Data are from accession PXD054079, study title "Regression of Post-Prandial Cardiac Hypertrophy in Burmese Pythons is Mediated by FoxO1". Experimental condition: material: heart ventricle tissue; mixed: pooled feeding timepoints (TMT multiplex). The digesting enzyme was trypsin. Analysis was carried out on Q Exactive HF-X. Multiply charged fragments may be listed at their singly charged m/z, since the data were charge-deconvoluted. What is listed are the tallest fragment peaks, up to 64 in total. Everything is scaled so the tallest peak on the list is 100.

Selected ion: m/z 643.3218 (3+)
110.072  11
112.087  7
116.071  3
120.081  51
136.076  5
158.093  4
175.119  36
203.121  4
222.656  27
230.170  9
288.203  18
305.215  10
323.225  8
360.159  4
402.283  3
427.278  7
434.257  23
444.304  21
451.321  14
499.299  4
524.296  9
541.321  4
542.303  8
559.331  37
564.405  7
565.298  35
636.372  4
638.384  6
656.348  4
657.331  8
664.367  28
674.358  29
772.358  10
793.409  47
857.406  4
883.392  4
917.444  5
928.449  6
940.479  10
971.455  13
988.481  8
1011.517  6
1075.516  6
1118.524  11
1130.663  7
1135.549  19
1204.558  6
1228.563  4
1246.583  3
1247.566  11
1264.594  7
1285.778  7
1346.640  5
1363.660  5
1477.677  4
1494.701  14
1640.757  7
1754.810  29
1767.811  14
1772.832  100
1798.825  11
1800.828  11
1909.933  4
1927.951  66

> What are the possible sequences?
(tmtpro)-EMVEFAQDDDRLR
ID confidence: 99%
Other candidates: none close

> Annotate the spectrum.
ion	m/z
Imm-R-17	112.087
Imm-F	120.081
y1-17	158.093
y1	175.119
y3^2+	222.656
y2	288.203
cleaved tag	305.215
internal MVE	360.159
y3-17	427.278
b1	434.257
y3	444.304
y4-18	541.321
y4-17	542.303
y4	559.331
b2	565.298
a3	636.372
y5-18	656.348
y5-17	657.331
b3	664.367
y5	674.358
y6-17	772.358
b4	793.409
y7	917.444
b5	940.479
y8-17	971.455
y8	988.481
b6	1011.517
y9-17	1118.524
y9	1135.549
y10-18	1246.583
y10-17	1247.566
y10	1264.594
y11-17	1346.640
y11	1363.660
y12-17	1477.677
y12	1494.701
b11	1640.757
parent	1927.951

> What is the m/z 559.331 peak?
The annotation at m/z 559.331 is y4, which stands for the last 4 residues (DRLR), charge 1+.

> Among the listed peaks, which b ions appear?
b1, b2, b3, b4, b5, b6 and b11.

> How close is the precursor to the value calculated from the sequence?
We calculate m/z 643.3216, so the error is +0.3 ppm.